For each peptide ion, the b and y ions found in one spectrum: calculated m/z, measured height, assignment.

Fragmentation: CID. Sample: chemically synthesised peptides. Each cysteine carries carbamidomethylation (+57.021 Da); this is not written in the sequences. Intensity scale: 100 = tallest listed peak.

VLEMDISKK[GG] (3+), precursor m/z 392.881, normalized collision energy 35
-----
picco 213.160 int. 43 [b2]
picco 238.645 int. 1 [y3^2]
picco 261.156 int. 10 [y1]
picco 295.187 int. 6 [y4^2]
picco 342.202 int. 5 [b3]
picco 352.701 int. 4 [y5^2]
picco 418.221 int. 12 [y6^2]
picco 458.744 int. 2 [b8^2]
picco 473.243 int. 100 [b4]
picco 476.283 int. 40 [y3]
picco 482.742 int. 98 [y7^2]
picco 539.284 int. 42 [y8^2]
picco 588.270 int. 9 [b5]
picco 589.367 int. 9 [y4]
picco 704.394 int. 9 [y5]
picco 835.434 int. 3 [y6]
-----

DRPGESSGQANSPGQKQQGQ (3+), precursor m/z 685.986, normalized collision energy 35
-----
picco 204.098 int. 4 [y2]
picco 272.135 int. 5 [b2]
picco 332.156 int. 4 [y3]
picco 435.725 int. 59 [y8^2]
picco 457.702 int. 4 [b9^2]
picco 460.215 int. 3 [y4]
picco 479.241 int. 11 [y9^2]
picco 493.220 int. 11 [b10^2]
picco 536.263 int. 7 [y10^2]
picco 550.242 int. 14 [b11^2]
picco 555.252 int. 5 [b5]
picco 571.781 int. 7 [y11^2]
picco 588.310 int. 12 [y5]
picco 593.758 int. 79 [b12^2]
picco 635.810 int. 2 [y12^2]
picco 642.284 int. 11 [b6]
picco 664.321 int. 3 [y13^2]
picco 670.795 int. 5 [b14^2]
picco 707.837 int. 2 [y14^2]
picco 716.369 int. 4 [y6]
picco 729.316 int. 3 [b7]
picco 734.824 int. 12 [b15^2]
picco 751.353 int. 3 [y15^2]
picco 773.390 int. 6 [y7]
picco 786.338 int. 1 [b8]
picco 798.872 int. 12 [b16^2]
picco 862.901 int. 35 [b17^2]
picco 870.443 int. 57 [y8]
picco 892.912 int. 20 [y18^2]
picco 914.396 int. 7 [b9]
picco 926.930 int. 100 [b18^2]
picco 955.441 int. 50 [b19^2]
picco 957.475 int. 9 [y9]
picco 985.433 int. 8 [b10]
picco 1071.518 int. 4 [y10]
picco 1099.476 int. 12 [b11]
picco 1186.508 int. 22 [b12]
-----

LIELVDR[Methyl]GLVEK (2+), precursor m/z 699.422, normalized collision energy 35
-----
picco 227.175 int. 14 [b2]
picco 276.155 int. 38 [y2]
picco 356.218 int. 26 [b3]
picco 358.227 int. 8 [y6^2]
picco 375.224 int. 23 [y3]
picco 415.740 int. 6 [y7^2]
picco 427.261 int. 7 [b7^2]
picco 465.274 int. 9 [y8^2]
picco 469.302 int. 24 [b4]
picco 488.308 int. 16 [y4]
picco 512.313 int. 22 [b9^2]
picco 521.816 int. 18 [y9^2]
picco 545.329 int. 17 [y5]
picco 568.370 int. 48 [b5]
picco 586.338 int. 68 [y10^2]
picco 626.369 int. 19 [b11^2]
picco 642.880 int. 49 [y11^2]
picco 683.397 int. 45 [b6]
picco 715.446 int. 100 [y6]
picco 830.473 int. 30 [y7]
picco 853.514 int. 16 [b7]
picco 910.536 int. 21 [b8]
picco 929.541 int. 38 [y8]
picco 1023.620 int. 63 [b9]
picco 1042.625 int. 17 [y9]
picco 1122.688 int. 100 [b10]
picco 1171.668 int. 41 [y10]
picco 1251.731 int. 79 [b11]
picco 1284.752 int. 2 [y11]
-----

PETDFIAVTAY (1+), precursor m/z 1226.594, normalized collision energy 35
-----
picco 443.177 int. 47 [b4]
picco 590.246 int. 20 [b5]
picco 637.356 int. 1 [y6]
picco 703.330 int. 45 [b6]
picco 774.367 int. 67 [b7]
picco 784.424 int. 2 [y7]
picco 873.435 int. 100 [b8]
picco 974.483 int. 49 [b9]
picco 1000.499 int. 3 [y9]
picco 1045.520 int. 72 [b10]
-----

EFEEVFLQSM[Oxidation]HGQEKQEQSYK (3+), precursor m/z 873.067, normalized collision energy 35
-----
picco 277.118 int. 2 [b2]
picco 397.208 int. 2 [y3]
picco 406.161 int. 3 [b3]
picco 455.735 int. 3 [y7^2]
picco 520.256 int. 2 [y8^2]
picco 525.267 int. 4 [y4]
picco 535.203 int. 4 [b4]
picco 584.286 int. 1 [y9^2]
picco 612.796 int. 4 [y10^2]
picco 634.272 int. 5 [b5]
picco 654.309 int. 5 [y5]
picco 681.326 int. 8 [y11^2]
picco 697.308 int. 4 [b11^2]
picco 725.819 int. 5 [b12^2]
picco 754.844 int. 7 [y12^2]
picco 781.340 int. 7 [b6]
picco 782.368 int. 9 [y6]
picco 789.848 int. 5 [b13^2]
picco 798.360 int. 31 [y13^2]
picco 854.370 int. 8 [b14^2]
picco 862.389 int. 13 [y14^2]
picco 894.424 int. 3 [b7]
picco 910.463 int. 7 [y7]
picco 918.417 int. 2 [b15^2]
picco 918.931 int. 43 [y15^2]
picco 982.446 int. 3 [b16^2]
picco 992.465 int. 100 [y16^2]
picco 1022.483 int. 1 [b8]
picco 1039.505 int. 4 [y8]
picco 1041.999 int. 34 [y17^2]
picco 1046.968 int. 4 [b17^2]
picco 1106.521 int. 25 [y18^2]
picco 1109.515 int. 3 [b9]
picco 1110.997 int. 2 [b18^2]
picco 1154.513 int. 3 [b19^2]
picco 1171.042 int. 10 [y19^2]
picco 1236.045 int. 6 [b20^2]
picco 1244.576 int. 2 [y20^2]
picco 1361.644 int. 4 [y11]
-----

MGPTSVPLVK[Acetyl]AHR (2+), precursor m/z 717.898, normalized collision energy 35
-----
picco 286.122 int. 2 [b3]
picco 312.178 int. 2 [y2]
picco 383.215 int. 2 [y3]
picco 387.170 int. 2 [b4]
picco 474.202 int. 1 [b5]
picco 524.817 int. 1 [y9^2]
picco 526.794 int. 3 [b10^2]
picco 553.320 int. 7 [y4]
picco 573.270 int. 7 [b6]
picco 623.867 int. 11 [y11^2]
picco 652.389 int. 8 [y5]
picco 765.473 int. 2 [y6]
picco 862.526 int. 100 [y7]
picco 882.475 int. 1 [b9]
picco 961.594 int. 9 [y8]
picco 1048.626 int. 6 [y9]
picco 1052.581 int. 1 [b10]
picco 1149.674 int. 1 [y10]
picco 1246.727 int. 1 [y11]
picco 1260.677 int. 2 [b12]
-----

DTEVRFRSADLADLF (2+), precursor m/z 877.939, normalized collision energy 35
-----
picco 496.251 int. 2 [b8^2]
picco 531.770 int. 18 [b9^2]
picco 577.796 int. 1 [y10^2]
picco 578.318 int. 1 [y5]
picco 589.283 int. 60 [b10^2]
picco 601.294 int. 2 [b5]
picco 645.826 int. 3 [b11^2]
picco 681.344 int. 37 [b12^2]
picco 705.380 int. 26 [y12^2]
picco 738.857 int. 100 [b13^2]
picco 748.362 int. 2 [b6]
picco 795.400 int. 6 [b14^2]
picco 820.426 int. 68 [y14^2]
picco 904.464 int. 1 [b7]
picco 1062.533 int. 1 [b9]
picco 1154.584 int. 2 [y10]
picco 1177.560 int. 3 [b10]
-----

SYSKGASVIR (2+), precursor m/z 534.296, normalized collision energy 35
-----
picco 175.119 int. 3 [y1]
picco 251.103 int. 6 [b2]
picco 288.203 int. 2 [y2]
picco 338.135 int. 4 [b3]
picco 365.732 int. 11 [y7^2]
picco 387.271 int. 2 [y3]
picco 409.248 int. 41 [y8^2]
picco 466.230 int. 1 [b4]
picco 474.303 int. 10 [y4]
picco 490.780 int. 5 [y9^2]
picco 545.341 int. 10 [y5]
picco 594.288 int. 2 [b6]
picco 602.362 int. 100 [y6]
picco 730.457 int. 14 [y7]
picco 780.389 int. 1 [b8]
picco 817.489 int. 28 [y8]
picco 893.473 int. 3 [b9]
-----

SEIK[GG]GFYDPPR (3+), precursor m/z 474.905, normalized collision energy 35
-----
picco 175.119 int. 6 [y1]
picco 185.116 int. 8 [y3^2]
picco 217.082 int. 34 [b2]
picco 242.629 int. 10 [y4^2]
picco 272.172 int. 7 [y2]
picco 286.656 int. 2 [b4^2]
picco 315.166 int. 1 [b5^2]
picco 324.161 int. 19 [y5^2]
picco 330.166 int. 10 [b3]
picco 369.224 int. 84 [y3]
picco 388.701 int. 8 [b6^2]
picco 397.695 int. 5 [y6^2]
picco 426.206 int. 12 [y7^2]
picco 484.251 int. 24 [y4]
picco 527.746 int. 18 [b8^2]
picco 547.275 int. 41 [y8^2]
picco 572.304 int. 18 [b4]
picco 576.272 int. 2 [b9^2]
picco 603.817 int. 100 [y9^2]
picco 624.798 int. 1 [b10^2]
picco 629.325 int. 4 [b5]
picco 647.315 int. 19 [y5]
picco 668.338 int. 3 [y10^2]
picco 776.394 int. 13 [b6]
picco 851.405 int. 1 [y7]
picco 939.457 int. 3 [b7]
picco 1054.484 int. 2 [b8]
-----

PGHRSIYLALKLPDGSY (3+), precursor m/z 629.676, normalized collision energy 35
-----
picco 182.081 int. 3 [y1]
picco 269.113 int. 2 [y2]
picco 324.682 int. 3 [b6^2]
picco 406.214 int. 19 [b7^2]
picco 441.162 int. 2 [y4]
picco 446.742 int. 1 [y8^2]
picco 462.756 int. 29 [b8^2]
picco 482.261 int. 3 [y9^2]
picco 498.275 int. 78 [b9^2]
picco 535.274 int. 2 [b5]
picco 538.214 int. 14 [y5]
picco 554.817 int. 27 [b10^2]
picco 618.864 int. 7 [b11^2]
picco 620.335 int. 2 [y11^2]
picco 648.358 int. 5 [b6]
picco 651.298 int. 10 [y6]
picco 675.406 int. 31 [b12^2]
picco 676.877 int. 9 [y12^2]
picco 723.933 int. 4 [b13^2]
picco 779.393 int. 24 [y7]
picco 781.446 int. 15 [b14^2]
picco 798.443 int. 2 [y14^2]
picco 809.957 int. 16 [b15^2]
picco 811.421 int. 14 [b7]
picco 853.473 int. 100 [b16^2]
picco 866.973 int. 2 [y15^2]
picco 892.477 int. 23 [y8]
picco 895.483 int. 4 [y16^2]
picco 924.505 int. 6 [b8]
picco 963.515 int. 19 [y9]
picco 995.542 int. 6 [b9]
picco 1076.599 int. 4 [y10]
picco 1108.626 int. 5 [b10]
picco 1239.662 int. 1 [y11]
-----

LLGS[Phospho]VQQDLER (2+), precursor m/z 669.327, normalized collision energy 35
-----
picco 227.175 int. 6 [b2]
picco 284.197 int. 4 [b3]
picco 304.162 int. 6 [y2]
picco 330.669 int. 3 [y5^2]
picco 394.698 int. 4 [y6^2]
picco 417.246 int. 9 [y3]
picco 444.233 int. 1 [y7^2]
picco 451.195 int. 2 [b4]
picco 527.732 int. 15 [y8^2]
picco 532.273 int. 15 [y4]
picco 550.264 int. 4 [b5]
picco 556.243 int. 8 [y9^2]
picco 612.785 int. 20 [y10^2]
picco 660.331 int. 100 [y5]
picco 678.322 int. 1 [b6]
picco 788.390 int. 37 [y6]
picco 806.381 int. 2 [b7]
picco 887.458 int. 7 [y7]
picco 921.408 int. 5 [b8]
picco 1034.492 int. 1 [b9]
picco 1054.456 int. 5 [y8]
picco 1111.478 int. 16 [y9]
picco 1163.534 int. 3 [b10]
-----